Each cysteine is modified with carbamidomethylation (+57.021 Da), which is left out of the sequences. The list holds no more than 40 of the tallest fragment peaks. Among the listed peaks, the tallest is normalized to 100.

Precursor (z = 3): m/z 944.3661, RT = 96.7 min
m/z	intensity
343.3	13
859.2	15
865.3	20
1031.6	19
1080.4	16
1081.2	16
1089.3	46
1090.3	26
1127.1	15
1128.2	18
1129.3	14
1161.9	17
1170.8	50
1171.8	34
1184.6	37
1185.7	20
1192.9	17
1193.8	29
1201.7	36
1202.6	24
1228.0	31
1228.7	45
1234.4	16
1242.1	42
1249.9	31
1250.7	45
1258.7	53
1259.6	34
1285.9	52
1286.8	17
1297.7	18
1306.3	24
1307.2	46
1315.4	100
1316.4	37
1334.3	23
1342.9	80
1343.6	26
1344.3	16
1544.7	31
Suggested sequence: AMLNGEEYAHLKDEDDDDDYDDNE
Match probability: 90%
Calculated monoisotopic mass: 2830.0672 Da; Precursor mass error: +3.3 ppm; Source protein: Integration host factor subunit alpha (ihfA, Q6MMJ0); Protein's organism: Bdellovibrio bacteriovorus; Precursor neutral mass: 2830.076 Da; Order not fixed by the main ion series: A1-M2, G5-D15
Matched peaks:
343.3	13	n/a
859.2	15	b15++
865.3	20	n/a
1031.6	19	b18++
1080.4	16	b19-NH3++ or b19-H2O++
1081.2	16	n/a
1089.3	46	b19++
1090.3	26	n/a
1127.1	15	n/a
1128.2	18	n/a
1129.3	14	n/a
1161.9	17	b20-NH3++ or b20-H2O++
1170.8	50	b20++
1171.8	34	n/a
1184.6	37	n/a
1185.7	20	n/a
1192.9	17	y20-NH3++ or y20-H2O++
1193.8	29	n/a
1201.7	36	y20++
1202.6	24	n/a
1228.0	31	b21++
1228.7	45	n/a
1234.4	16	n/a
1242.1	42	n/a
1249.9	31	n/a
1250.7	45	n/a
1258.7	53	y21++
1259.6	34	n/a
1285.9	52	b22++
1286.8	17	n/a
1297.7	18	n/a
1306.3	24	y22-H2O++
1307.2	46	n/a
1315.4	100	y22++
1316.4	37	n/a
1334.3	23	n/a
1342.9	80	b23++
1343.6	26	n/a
1344.3	16	n/a
1544.7	31	n/a

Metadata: The sample: organism: Bdellovibrio bacteriovorus; material: cells; extract: sucrose gradient top fraction (soluble cytosolic proteins); method: LTQ Orbitrap Velos, CID, 120 min stepped gradient. Peptides were produced with trypsin as the protease. Fragmentation: CID. Low-resolution MS/MS; allow 0.5 m/z on fragment masses.